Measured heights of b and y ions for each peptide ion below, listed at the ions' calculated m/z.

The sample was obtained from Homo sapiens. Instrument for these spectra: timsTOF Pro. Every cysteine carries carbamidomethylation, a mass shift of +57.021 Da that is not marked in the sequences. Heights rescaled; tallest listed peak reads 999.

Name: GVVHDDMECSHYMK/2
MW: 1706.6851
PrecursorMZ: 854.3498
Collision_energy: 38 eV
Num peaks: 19
256.166 356 b3
278.153 517 y2
393.224 999 b4
441.217 779 y3
508.251 449 b5
578.276 102 y4
623.278 677 b6
665.308 305 y5
754.319 110 b7
825.338 610 y6
883.361 195 b8
954.381 322 y7
1085.421 754 y8
1130.424 313 b10
1200.448 305 y9
1267.483 381 b11
1315.475 610 y10
1430.546 93 b12
1452.534 322 y11

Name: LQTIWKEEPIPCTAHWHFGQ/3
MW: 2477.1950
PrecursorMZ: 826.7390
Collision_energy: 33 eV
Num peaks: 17
242.150 357 b2
343.198 913 b3
351.166 871 y3
450.253 314 b7^2+
488.225 828 y4
492.228 171 y8^2+
514.774 771 b8^2+
563.301 771 b9^2+
620.769 714 y10^2+
674.305 328 y5
902.956 157 b15^2+
1011.968 999 y16^2+
1028.541 514 b8
1064.525 771 b17^2+
1119.033 614 y18^2+
1238.678 414 b10
1240.532 642 y10

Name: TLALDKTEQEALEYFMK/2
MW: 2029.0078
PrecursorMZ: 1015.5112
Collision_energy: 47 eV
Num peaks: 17
215.139 951 b2
278.153 806 y2
286.176 999 b3
399.260 626 b4
425.222 120 y3
514.287 927 b5
588.285 602 y4
642.382 253 b6
717.328 313 y5
743.430 397 b7
830.412 120 y6
872.472 361 b8
901.449 590 y7
1030.491 445 y8
1158.550 144 y9
1388.640 132 y11
1442.737 289 b13

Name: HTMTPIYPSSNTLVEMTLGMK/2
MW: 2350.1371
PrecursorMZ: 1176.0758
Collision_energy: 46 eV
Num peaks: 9
239.114 180 b2
335.175 930 y3
370.154 999 b3
471.202 541 b4
568.255 291 b5
680.347 555 y6
681.339 763 b6
844.402 347 b7
1670.813 319 y15

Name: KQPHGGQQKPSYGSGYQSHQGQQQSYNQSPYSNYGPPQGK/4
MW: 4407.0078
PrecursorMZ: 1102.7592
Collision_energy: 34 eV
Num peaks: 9
526.298 577 y5
583.320 333 y6
604.291 897 y11^2+
647.807 999 y12^2+
668.841 615 b12^2+
861.433 282 b8
947.458 128 y9
1178.533 551 y21^2+
1294.606 295 y12

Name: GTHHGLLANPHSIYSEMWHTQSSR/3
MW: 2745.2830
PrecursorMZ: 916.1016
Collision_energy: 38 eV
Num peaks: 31
296.135 255 b3
433.194 571 b4
477.242 245 y4
499.762 479 b10^2+
568.291 999 b11^2+
578.289 265 y5
603.300 235 b6
611.807 367 b12^2+
668.349 785 b13^2+
706.307 275 y11^2+
715.348 418 y6
716.384 102 b7
749.881 449 b14^2+
787.421 214 b8
793.397 245 b15^2+
806.365 459 y13^2+
857.918 642 b16^2+
901.427 326 y7
901.464 795 b9
923.420 459 y15^2+
923.439 530 b17^2+
1015.961 112 y17^2+
1016.478 510 b18^2+
1072.503 224 y18^2+
1085.008 856 b19^2+
1135.532 265 b20^2+
1157.555 122 y20^2+
1161.511 235 y9
1226.085 214 y21^2+
1248.543 214 y10
1411.606 102 y11

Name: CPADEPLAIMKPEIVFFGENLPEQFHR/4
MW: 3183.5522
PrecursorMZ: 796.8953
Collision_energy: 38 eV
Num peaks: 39
258.091 318 b2
312.178 274 y2
329.128 495 b3
407.204 433 y6^2+
444.155 221 b4
459.246 318 y3
463.746 407 y7^2+
573.197 769 b5
587.305 469 y4
662.325 97 b12^2+
670.250 186 b6
687.333 362 y11^2+
716.347 469 y5
726.847 371 b13^2+
783.334 106 b7
783.389 866 b14^2+
813.400 999 y6
832.923 752 b15^2+
854.371 539 b8
866.944 619 y14^2+
906.457 504 b16^2+
926.484 274 y7
931.465 407 y15^2+
967.455 469 b9
979.991 389 b17^2+
979.992 300 y16^2+
1008.502 424 b18^2+
1040.527 186 y8
1073.023 203 b19^2+
1098.496 106 b10
1109.559 345 y18^2+
1130.045 469 b20^2+
1166.101 195 y19^2+
1169.570 345 y9
1226.591 256 b11
1226.591 88 y10
1306.688 469 y22^2+
1323.644 274 b12
1373.660 212 y11

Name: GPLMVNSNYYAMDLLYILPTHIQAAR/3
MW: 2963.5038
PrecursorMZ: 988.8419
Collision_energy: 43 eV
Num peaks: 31
268.166 413 b3
348.201 460 y6^2+
398.725 340 y7^2+
399.206 406 b4
445.252 180 y4
447.251 346 y8^2+
498.274 999 b5
503.793 539 y9^2+
558.336 186 y5
560.335 340 y10^2+
612.317 160 b6
641.867 420 y11^2+
695.395 333 y6
698.409 413 y12^2+
699.349 246 b7
796.442 273 y7
813.392 400 b8
877.985 300 y15^2+
893.495 972 y8
913.503 293 y16^2+
976.456 260 b9
995.035 166 y17^2+
1006.579 426 y9
1119.663 333 y10
1133.588 626 y19^2+
1177.104 533 y20^2+
1234.126 346 y21^2+
1282.727 193 y11
1283.660 353 y22^2+
1405.722 260 y24^2+
1682.792 426 b15

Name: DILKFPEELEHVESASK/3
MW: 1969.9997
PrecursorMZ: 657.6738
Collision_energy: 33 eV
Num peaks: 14
379.196 515 y7^2+
521.257 361 y5
564.780 361 y10^2+
617.366 400 b5
620.325 999 y6
676.348 423 b11^2+
677.828 369 y12^2+
757.384 207 y7
815.410 484 y14^2+
871.952 453 y15^2+
886.427 284 y8
1128.553 154 y10
1351.689 154 b11
1354.649 77 y12

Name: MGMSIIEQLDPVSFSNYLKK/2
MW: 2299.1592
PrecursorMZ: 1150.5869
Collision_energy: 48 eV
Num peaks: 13
275.208 407 y2
520.226 444 b5
551.355 185 y4
633.310 925 b6
752.430 204 y6
762.352 999 b7
890.411 500 b8
1003.495 796 b9
1085.599 389 y9
1118.522 204 b10
1182.652 407 y10
1297.679 185 y11
1538.821 444 y13